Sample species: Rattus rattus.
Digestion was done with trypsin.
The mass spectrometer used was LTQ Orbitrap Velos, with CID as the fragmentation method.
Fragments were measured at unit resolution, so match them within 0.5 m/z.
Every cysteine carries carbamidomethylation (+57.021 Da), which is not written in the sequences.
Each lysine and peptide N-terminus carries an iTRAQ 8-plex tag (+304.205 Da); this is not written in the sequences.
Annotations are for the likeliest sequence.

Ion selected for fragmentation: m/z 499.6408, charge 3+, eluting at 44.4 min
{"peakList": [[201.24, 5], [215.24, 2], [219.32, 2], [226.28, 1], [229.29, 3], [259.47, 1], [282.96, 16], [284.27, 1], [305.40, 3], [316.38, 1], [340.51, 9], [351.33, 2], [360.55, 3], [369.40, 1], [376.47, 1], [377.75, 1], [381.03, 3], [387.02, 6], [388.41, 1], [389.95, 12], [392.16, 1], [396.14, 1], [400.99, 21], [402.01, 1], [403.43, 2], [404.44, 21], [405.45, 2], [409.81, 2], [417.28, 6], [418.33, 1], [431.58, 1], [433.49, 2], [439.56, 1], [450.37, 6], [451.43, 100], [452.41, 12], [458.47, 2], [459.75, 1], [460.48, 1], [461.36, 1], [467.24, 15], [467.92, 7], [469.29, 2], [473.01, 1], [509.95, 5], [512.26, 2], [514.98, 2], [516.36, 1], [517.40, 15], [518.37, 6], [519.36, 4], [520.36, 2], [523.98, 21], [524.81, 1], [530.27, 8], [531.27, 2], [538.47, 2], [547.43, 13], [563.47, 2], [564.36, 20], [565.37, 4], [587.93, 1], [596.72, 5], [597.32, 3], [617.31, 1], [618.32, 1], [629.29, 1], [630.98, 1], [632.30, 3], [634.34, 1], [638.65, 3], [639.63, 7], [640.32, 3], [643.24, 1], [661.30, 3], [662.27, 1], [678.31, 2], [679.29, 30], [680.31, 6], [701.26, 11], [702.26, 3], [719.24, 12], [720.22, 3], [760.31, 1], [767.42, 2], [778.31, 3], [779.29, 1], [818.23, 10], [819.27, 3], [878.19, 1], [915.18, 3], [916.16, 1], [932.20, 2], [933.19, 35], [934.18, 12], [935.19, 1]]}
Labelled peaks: 451.43: y_1 +K; 564.36: y_2 +I; 282.96: y_2(2+); 679.29: y_3 +D; 340.51: y_3(2+); 778.31: y_4 +V; 389.95: y_4(2+); 547.43: y_7(2+) +IN[+0.9840]S; 404.44: b_1 +V; 517.40: b_2 +I; 632.30: b_3 +N[+0.9840]; 719.24: b_4 +S; 818.23: b_5 +V; 933.19: b_6 +D; 467.24: b_6(2+); 523.98: b_7(2+) +I; 661.30: y_3-18; 701.26: b_4-18; 400.99: b_5-18(2+); 405.45: b_1 iso1; 452.41: y_1 iso1; 518.37: b_2 iso1; 565.37: y_2 iso1; 662.27: y_3-18 iso1; 680.31: y_3 iso1; 702.26: b_4-18 iso1; 720.22: b_4 iso1; 779.29: y_4 iso1; 819.27: b_5 iso1; 934.18: b_6 iso1
Hits:
- VIN[+0.9840]SVDIK (confidence 0.95)
Mods: deamidation on N3 | Molecular formula: C53[13C]14H117N15[15N]2O20 | Calculated monoisotopic mass: 1495.9071 Da | Error: -4.4 ppm | Matched intensity: 73% | Bonds covered: 7 of 7 | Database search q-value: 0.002 | Protein: WD repeat-containing protein 1 (Wdr1, Q5RKI0) | Stretches of unproven order: none